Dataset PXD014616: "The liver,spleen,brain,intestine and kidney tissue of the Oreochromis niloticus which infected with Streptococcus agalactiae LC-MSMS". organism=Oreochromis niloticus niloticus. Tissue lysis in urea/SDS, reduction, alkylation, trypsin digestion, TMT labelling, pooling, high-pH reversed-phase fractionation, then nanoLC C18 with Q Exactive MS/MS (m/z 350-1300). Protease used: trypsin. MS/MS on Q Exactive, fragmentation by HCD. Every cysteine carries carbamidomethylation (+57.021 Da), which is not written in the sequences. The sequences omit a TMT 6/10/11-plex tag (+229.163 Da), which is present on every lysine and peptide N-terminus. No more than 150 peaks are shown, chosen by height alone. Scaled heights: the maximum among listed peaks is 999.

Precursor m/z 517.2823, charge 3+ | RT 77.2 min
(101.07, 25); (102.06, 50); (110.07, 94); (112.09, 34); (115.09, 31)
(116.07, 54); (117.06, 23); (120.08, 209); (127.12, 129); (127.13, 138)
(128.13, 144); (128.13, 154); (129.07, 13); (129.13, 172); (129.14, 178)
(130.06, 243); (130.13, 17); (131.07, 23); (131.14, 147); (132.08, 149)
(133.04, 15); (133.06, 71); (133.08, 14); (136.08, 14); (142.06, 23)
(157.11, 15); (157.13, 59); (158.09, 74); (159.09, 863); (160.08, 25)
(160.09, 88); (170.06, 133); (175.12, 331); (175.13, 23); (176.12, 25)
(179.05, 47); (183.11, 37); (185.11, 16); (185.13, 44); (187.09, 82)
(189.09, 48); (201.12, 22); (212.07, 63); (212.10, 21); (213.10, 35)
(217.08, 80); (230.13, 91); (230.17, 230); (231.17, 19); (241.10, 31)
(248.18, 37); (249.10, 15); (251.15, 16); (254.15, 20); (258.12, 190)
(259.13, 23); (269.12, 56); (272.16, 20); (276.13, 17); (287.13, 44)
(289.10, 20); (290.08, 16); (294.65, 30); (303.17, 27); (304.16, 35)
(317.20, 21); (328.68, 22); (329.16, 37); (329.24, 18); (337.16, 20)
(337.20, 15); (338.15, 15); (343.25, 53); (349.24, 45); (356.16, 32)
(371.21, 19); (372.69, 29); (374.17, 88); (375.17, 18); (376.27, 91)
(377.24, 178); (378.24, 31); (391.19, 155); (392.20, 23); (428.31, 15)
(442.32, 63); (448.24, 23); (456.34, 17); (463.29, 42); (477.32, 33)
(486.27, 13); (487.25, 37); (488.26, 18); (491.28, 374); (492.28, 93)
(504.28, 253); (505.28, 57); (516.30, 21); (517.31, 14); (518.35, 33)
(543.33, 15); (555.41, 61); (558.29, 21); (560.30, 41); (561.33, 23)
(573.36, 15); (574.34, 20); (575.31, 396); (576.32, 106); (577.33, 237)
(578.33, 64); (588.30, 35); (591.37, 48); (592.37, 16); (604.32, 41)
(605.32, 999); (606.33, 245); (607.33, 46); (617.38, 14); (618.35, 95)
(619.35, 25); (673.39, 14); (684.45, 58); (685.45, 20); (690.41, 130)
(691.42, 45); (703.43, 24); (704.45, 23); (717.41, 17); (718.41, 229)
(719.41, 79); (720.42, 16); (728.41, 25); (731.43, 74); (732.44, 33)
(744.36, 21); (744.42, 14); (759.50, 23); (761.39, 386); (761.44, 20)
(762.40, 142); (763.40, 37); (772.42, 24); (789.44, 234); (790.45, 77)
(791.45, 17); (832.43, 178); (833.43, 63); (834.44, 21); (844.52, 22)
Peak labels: imm E = 102.06, imm R-NH3 = 112.09, imm F = 120.08, reporter = 127.12, reporter = 127.13, reporter = 128.13, reporter = 128.13, reporter = 129.13, reporter = 129.14, reporter = 130.13, reporter = 131.14, y1-H2O = 157.11, int LA-CO = 157.13, y1-NH3 = 158.09, imm W = 159.09, imm W 13C = 160.09, y1 = 175.12, y1 13C = 176.12, int LS-H2O = 183.11, int LA = 185.13, int SE-CO = 189.09, int LS = 201.12, int SE = 217.08, int AW-CO = 230.13, whole tag = 230.17, whole tag 13C = 231.17, int ALS-H2O = 254.15, int AW = 258.12, int AW 13C = 259.13, int ALS = 272.16, y2-NH3 = 287.13, y2 = 304.16, int AWA = 329.16, a1 = 349.24, int LAW = 371.21, y6-NH3(2+) = 372.69, y3-NH3 = 374.17, y3-NH3 13C = 375.17, b1 = 377.24, b1 13C = 378.24, y3 = 391.19, y3 13C = 392.20, a2 = 463.29, y4-H2O = 486.27, y4-NH3 = 487.25, b2 = 491.28, b2 13C = 492.28, y4 = 504.28, y4 13C = 505.28, y5-NH3 = 558.29, y5 = 575.31, y5 13C = 576.32, a3 = 577.33, a3 13C = 578.33, b3-NH3 = 588.30, b3 = 605.32, b3 13C = 606.33, b3 13C2 = 607.33, a4 = 690.41, a4 13C = 691.42, b4 = 718.41, b4 13C = 719.41, b4 13C2 = 720.42, y6-NH3 = 744.36, y6 = 761.39, y6 13C = 762.40, y6 13C2 = 763.40, b5-NH3 = 772.42, b5 = 789.44, b5 13C = 790.45, b5 13C2 = 791.45, y7 = 832.43, y7 13C = 833.43, y7 13C2 = 834.44
Best match: FNNLAWALSER
ID confidence: 0.99
Not ruled out: n/a
Calculated monoisotopic mass: 1548.8252 Da | Precursor error: -0.1 ppm | Matched intensity: 76% | Cleavages seen: 10 of 10 | Source protein: Hemoglobin subunit alpha-B (LOC109201896, A0A669CMU2) | Residues: 257-267 | Species: Oreochromis niloticus | Termini: one end was not made by the enzyme | Order not shown by the fragments: none